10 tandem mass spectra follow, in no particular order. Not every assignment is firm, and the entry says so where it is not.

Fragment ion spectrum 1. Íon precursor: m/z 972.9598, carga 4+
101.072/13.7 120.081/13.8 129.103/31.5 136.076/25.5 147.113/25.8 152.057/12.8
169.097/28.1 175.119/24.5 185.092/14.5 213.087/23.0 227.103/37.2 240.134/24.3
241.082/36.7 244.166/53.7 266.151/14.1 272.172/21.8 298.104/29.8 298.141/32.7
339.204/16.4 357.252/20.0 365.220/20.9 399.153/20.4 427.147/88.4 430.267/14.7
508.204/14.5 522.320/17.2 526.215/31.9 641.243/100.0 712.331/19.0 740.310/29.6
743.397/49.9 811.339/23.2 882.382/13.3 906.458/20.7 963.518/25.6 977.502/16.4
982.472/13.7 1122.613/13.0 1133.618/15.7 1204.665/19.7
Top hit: AEPPAVAVSVPSEVRDSLQQADES(ph)PEAAAYPAAVEEK picked at isotope +1
Estimated probability: 0.25
Competing matches: AEPPAVAVS(ph)VPSEVRDSLQQADESPEAAAYPAAVEEK picked at isotope +1 (prob. 0.15); AEPPAVAVSVPS(ph)EVRDSLQQADESPEAAAYPAAVEEK picked at isotope +1 (prob. 0.05); AEPPAVAVSVPSEVRDS(ph)LQQADESPEAAAYPAAVEEK picked at isotope +1 (prob. 0.05)
Fragment matches (top candidate): 147.113 y1 +K; 743.397 y7; 906.458 y8 +Y; 977.502 y9 +A; 298.141 b3 +AEP; 129.103 y1-H2O; 101.072 Imm-Q; 136.076 Imm-Y

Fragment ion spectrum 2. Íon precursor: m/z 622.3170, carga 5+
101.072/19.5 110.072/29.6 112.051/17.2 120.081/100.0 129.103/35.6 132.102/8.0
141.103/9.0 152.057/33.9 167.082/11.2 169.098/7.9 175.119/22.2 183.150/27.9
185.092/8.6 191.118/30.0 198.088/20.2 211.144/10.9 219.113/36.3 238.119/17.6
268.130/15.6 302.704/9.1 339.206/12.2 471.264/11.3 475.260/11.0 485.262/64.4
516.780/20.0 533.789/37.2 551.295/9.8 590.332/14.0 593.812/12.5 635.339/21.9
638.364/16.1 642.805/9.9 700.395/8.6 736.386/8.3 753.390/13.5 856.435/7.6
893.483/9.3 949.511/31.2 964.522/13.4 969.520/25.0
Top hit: KLGHSEFGLPIQSAAPSTPGT(ph)PVDSTFKR picked at isotope +2
Estimated probability: 0.90
Monoisotopic mass: 3104.5332 Da
Fragment matches: 175.119 y1 +R; 638.364 y5; 753.390 y6 +D; 949.511 y8 +PV; 475.260 y8^2+; 642.805 y11^2+ +PGT(ph); 856.435 b8; 969.520 b9 +L; 485.262 b9^2+; 533.789 b10^2+ +P; 590.332 b11^2+ +I; 516.780 y9-H3PO4^2+; 593.812 y11-H3PO4^2+; 736.386 y14-H3PO4^2+; 141.103 b3-H2O^2+; 167.082 internal-PS-H2O; 169.098 internal-AP; 183.150 internal-LP-CO; 185.092 internal-PS; 211.144 internal-LP; 339.206 internal-PIQ; 101.072 Imm-Q; 110.072 Imm-H; 120.081 Imm-F

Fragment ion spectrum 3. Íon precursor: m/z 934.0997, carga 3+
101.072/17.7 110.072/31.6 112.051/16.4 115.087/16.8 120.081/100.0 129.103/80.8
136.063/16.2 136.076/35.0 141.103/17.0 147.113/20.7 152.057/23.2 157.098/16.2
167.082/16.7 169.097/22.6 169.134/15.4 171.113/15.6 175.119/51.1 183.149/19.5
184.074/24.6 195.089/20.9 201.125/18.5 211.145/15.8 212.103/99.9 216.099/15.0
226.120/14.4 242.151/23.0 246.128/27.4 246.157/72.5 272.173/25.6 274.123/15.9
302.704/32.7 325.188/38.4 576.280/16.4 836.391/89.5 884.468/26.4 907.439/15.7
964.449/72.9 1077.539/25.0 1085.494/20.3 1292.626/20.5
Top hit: GHSKSMSTSS(ph)IPNISQLGAPYGASDAR picked at isotope +1
Estimated probability: 0.20
Competing matches: GHS(ph)KSMSTSSIPNISQLGAPYGASDAR picked at isotope +1 (prob. 0.15); GHSKS(ph)MSTSSIPNISQLGAPYGASDAR picked at isotope +1 (prob. 0.15); GHSKSMS(ph)TSSIPNISQLGAPYGASDAR picked at isotope +1 (prob. 0.15)
Fragment matches (top candidate): 175.119 y1 +R; 246.157 y2 +A; 576.280 y6; 836.391 y8 +PY; 907.439 y9 +A; 964.449 y10 +G; 1077.539 y11 +L; 1292.626 y13 +SQ; 195.089 b2 +GH; 216.099 y4-NH3^2+; 1085.494 b11-H3PO4; 226.120 internal-GAP; 242.151 internal-LGA; 325.188 internal-IPN; 101.072 Imm-Q; 110.072 Imm-H; 136.076 Imm-Y

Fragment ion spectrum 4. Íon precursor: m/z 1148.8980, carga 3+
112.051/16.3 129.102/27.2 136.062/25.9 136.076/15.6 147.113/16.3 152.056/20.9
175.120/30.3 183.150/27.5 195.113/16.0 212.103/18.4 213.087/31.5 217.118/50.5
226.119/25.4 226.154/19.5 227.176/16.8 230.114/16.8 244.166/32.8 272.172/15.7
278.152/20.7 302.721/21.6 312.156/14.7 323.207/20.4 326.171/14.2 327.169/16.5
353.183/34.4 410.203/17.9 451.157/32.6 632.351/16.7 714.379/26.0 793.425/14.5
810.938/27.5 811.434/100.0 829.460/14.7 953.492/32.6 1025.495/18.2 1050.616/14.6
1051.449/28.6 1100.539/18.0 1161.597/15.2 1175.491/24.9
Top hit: LPDVGQETNAPTPQPPT(ph)PPKPTTTSPPPSQASK picked at isotope +1
Estimated probability: 0.25
Competing matches: LPDVGQETNAPTPQPPTPPKPTTTS(ph)PPPSQASK picked at isotope +1 (prob. 0.15); LPDVGQETNAPT(ph)PQPPTPPKPTTTSPPPSQASK picked at isotope +1 (prob. 0.15)
Fragment matches (top candidate): 147.113 y1 +K; 714.379 y7; 811.434 y8 +P; 810.938 y16^2+; 326.171 b3 +LPD; 1025.495 b10; 129.102 y1-H2O; 217.118 y2-NH3; 793.425 y8-H2O; 183.150 a2; 312.156 internal-PDV; 323.207 internal-PPK; 327.169 internal-TPQ; 410.203 internal-PPSQ

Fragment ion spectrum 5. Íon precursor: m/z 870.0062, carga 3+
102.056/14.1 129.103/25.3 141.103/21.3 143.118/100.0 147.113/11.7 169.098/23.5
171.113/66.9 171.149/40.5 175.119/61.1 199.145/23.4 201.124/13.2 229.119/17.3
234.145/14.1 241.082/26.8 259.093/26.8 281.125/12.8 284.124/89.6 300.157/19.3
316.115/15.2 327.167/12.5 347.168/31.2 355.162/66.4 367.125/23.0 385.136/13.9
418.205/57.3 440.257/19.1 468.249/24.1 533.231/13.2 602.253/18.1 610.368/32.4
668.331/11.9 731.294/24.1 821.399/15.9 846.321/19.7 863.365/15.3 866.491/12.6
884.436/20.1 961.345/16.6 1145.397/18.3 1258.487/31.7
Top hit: AVEEGSLPADALLS(ph)DDDES(ph)DAGDR picked at isotope +1
Estimated probability: 0.75
Competing matches: AVEEGS(ph)LPADALLSDDDES(ph)DAGDR picked at isotope +1 (prob. 0.15)
Fragment matches (top candidate): 175.119 y1 +R; 347.168 y3 +GD; 418.205 y4 +A; 533.231 y5 +D; 961.345 y17^2+; 171.113 b2 +AV; 300.157 b3 +E; 602.253 y6-H3PO4; 731.294 y7-H3PO4; 846.321 y8-H3PO4; 668.331 b7-H2O; 143.118 a2; 284.124 internal-PAD; 316.115 internal-EEG; 355.162 internal-PADA; 468.249 internal-PADAL; 102.056 Imm-E

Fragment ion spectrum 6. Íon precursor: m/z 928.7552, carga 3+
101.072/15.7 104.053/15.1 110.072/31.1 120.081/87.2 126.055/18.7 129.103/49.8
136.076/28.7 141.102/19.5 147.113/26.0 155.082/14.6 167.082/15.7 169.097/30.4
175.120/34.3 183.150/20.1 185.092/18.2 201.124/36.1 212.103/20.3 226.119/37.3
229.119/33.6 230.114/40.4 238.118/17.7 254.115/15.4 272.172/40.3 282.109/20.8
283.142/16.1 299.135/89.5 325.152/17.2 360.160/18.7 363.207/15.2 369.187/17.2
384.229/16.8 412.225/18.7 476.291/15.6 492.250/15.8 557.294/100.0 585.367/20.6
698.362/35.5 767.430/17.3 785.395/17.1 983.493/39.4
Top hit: WSLISEMPSEFAPS(ph)SAPTSPQSNPR picked at isotope +1
Estimated probability: 0.20
Competing matches: WSLISEMPSEFAPSS(ph)APTSPQSNPR picked at isotope +1 (prob. 0.15); WS(ph)LISEMPSEFAPSSAPTSPQSNPR picked at isotope +1 (prob. 0.10); WSLIS(ph)EMPSEFAPSSAPTSPQSNPR picked at isotope +1 (prob. 0.05)
Fragment matches (top candidate): 175.120 y1 +R; 272.172 y2 +P; 698.362 y6; 785.395 y7 +S; 983.493 y9 +PT; 492.250 y9^2+; 299.135 internal-SNP; 101.072 Imm-Q; 104.053 Imm-M; 120.081 Imm-F

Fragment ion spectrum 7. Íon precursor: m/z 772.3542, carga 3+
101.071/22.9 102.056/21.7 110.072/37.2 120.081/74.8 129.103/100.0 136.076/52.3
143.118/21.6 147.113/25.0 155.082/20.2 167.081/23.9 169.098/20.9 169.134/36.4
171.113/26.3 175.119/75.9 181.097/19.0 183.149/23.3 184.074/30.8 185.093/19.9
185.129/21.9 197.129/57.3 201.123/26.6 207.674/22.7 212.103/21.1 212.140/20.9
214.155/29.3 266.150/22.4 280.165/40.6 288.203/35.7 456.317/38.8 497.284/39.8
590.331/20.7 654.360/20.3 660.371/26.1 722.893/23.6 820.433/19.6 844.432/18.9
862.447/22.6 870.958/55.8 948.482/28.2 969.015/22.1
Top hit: unidentified

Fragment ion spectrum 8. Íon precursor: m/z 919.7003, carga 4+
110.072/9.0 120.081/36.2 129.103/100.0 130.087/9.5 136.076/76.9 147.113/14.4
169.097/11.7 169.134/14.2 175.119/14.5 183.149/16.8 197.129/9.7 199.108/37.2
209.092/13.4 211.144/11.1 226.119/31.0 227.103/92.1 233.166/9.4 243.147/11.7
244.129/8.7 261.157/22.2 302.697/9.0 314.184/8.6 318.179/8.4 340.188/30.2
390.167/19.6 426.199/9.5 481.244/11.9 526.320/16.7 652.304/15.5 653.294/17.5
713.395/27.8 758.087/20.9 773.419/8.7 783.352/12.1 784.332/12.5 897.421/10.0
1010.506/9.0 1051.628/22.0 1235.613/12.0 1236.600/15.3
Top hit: NKASATDSANESESAAAKPQEAST(ph)PVPIKPQAVNGK picked at isotope +2
Estimated probability: 0.25
Competing matches: NKASATDSANESESAAAKPQEAS(ph)TPVPIKPQAVNGK picked at isotope +2 (prob. 0.10); NKAS(ph)ATDSANESESAAAKPQEASTPVPIKPQAVNGK picked at isotope +2 (prob. 0.05)
Fragment matches (top candidate): 147.113 y1 +K; 318.179 y3 +NG; 713.395 y7; 1051.628 y10 +PIK; 526.320 y10^2+; 243.147 b2 +NK; 314.184 b3 +A; 653.294 b13^2+; 129.103 y1-H2O; 130.087 y1-NH3; 226.119 b2-NH3

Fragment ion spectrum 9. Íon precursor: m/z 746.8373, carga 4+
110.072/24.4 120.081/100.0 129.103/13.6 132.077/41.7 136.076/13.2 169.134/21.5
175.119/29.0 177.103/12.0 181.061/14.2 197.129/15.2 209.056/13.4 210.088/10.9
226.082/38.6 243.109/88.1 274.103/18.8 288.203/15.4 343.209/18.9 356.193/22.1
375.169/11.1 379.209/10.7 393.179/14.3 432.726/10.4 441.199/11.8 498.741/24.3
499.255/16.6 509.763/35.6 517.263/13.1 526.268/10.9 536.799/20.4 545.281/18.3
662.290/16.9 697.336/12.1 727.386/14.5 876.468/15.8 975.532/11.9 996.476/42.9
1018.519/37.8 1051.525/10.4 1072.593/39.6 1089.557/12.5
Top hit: NQIPTDGHAT(ph)PTGS(ph)PFIAPGHGHGTVTR picked at isotope +1
Estimated probability: 0.55
Competing matches: NQIPT(ph)DGHATPTGS(ph)PFIAPGHGHGTVTR picked at isotope +1 (prob. 0.10); NQIPTDGHATPT(ph)GS(ph)PFIAPGHGHGTVTR picked at isotope +1 (prob. 0.10); NQIPTDGHAT(ph)PT(ph)GSPFIAPGHGHGTVTR picked at isotope +1 (prob. 0.05)
Fragment matches (top candidate): 175.119 y1 +R; 727.386 y7; 432.726 y8^2+ +H; 1018.519 y10 +PG; 509.763 y10^2+; 1089.557 y11 +A; 545.281 y11^2+; 243.109 b2 +NQ; 356.193 b3 +I; 226.082 b2-NH3; 274.103 internal-TDG; 110.072 Imm-H; 120.081 Imm-F

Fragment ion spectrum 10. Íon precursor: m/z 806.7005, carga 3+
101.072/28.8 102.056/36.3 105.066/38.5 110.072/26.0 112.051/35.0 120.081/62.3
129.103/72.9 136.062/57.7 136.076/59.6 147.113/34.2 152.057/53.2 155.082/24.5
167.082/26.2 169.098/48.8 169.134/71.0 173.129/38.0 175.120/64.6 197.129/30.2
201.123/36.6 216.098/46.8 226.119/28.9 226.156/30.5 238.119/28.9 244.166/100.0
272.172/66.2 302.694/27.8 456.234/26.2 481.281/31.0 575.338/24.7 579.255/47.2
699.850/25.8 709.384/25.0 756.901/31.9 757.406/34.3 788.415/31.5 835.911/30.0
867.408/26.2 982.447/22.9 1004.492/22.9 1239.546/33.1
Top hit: GNQRPQGEQEDPVFQQPGT(ph)PK picked at isotope +1
Estimated probability: 0.90
Monoisotopic mass: 2416.0809 Da
Fragment matches: 147.113 y1 +K; 244.166 y2 +P; 579.255 y5 +PGT(ph); 982.447 y8 +FQQ; 456.234 b4; 867.408 b8; 1239.546 b11 +QED; 129.103 y1-H2O; 226.156 y2-H2O; 481.281 y5-H3PO4; 101.072 Imm-Q; 102.056 Imm-E; 120.081 Imm-F

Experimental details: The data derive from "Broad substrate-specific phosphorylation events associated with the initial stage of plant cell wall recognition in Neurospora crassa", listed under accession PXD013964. This sample is of Neurospora crassa origin. The peptides result from digestion with trypsin. Mass spectrometer: Q Exactive.